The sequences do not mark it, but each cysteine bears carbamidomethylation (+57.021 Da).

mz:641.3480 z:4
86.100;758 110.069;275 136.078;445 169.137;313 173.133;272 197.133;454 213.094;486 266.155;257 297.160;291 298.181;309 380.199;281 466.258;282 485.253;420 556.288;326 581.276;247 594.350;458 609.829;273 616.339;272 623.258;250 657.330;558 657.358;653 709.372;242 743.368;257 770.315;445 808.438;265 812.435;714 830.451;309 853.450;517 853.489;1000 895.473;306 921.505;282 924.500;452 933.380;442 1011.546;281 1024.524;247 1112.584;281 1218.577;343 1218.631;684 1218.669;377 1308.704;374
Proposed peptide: SPVLTFAGGLPDVPVTSAPVTAFYR
Confidence in the match: good, 90%
Other contenders: none in contention
Modified residues: none
Elemental formula: C120H184N28O34
Calculated mass: 2561.3530 Da
Precursor error: +3.9 ppm
Interpreted peaks: immonium L/I at 86.100, immonium Y at 136.078, b3-18 at 266.155, y3 at 485.253, y4 at 556.288, y5 at 657.330, b9-18 at 812.435, b9 at 830.451, y7 at 853.450, y17^2+ at 895.473, y8 at 924.500, y9 at 1011.546, y20-17^2+ at 1024.524, y10 at 1112.584, y12 at 1308.704

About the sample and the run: Sample origin: Homo sapiens. The proteins had been digested by trypsin. The instrument in this experiment was TripleTOF 5600.